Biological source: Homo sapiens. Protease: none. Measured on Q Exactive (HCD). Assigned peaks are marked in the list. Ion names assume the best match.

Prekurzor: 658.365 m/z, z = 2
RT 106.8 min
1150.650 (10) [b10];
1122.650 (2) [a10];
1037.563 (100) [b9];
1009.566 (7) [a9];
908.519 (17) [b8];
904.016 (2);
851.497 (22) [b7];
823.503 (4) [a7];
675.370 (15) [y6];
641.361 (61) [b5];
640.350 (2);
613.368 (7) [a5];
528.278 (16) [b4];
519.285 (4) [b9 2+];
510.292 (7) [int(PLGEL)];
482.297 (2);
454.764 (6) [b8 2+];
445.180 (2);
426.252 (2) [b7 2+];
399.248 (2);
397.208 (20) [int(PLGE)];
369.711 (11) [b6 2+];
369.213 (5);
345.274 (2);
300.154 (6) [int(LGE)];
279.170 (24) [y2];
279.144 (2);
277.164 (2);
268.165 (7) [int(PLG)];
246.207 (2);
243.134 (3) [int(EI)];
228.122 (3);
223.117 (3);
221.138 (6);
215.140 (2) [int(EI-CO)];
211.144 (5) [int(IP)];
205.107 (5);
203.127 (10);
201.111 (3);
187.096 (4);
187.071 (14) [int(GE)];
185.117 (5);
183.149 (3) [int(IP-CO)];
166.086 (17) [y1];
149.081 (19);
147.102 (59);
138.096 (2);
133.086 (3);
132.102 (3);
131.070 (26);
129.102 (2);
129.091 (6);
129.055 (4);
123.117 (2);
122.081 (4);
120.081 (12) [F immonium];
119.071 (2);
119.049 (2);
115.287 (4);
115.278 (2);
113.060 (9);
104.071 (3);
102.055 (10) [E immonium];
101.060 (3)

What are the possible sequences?
REIEIPLGELF
Estimated confidence: 0.99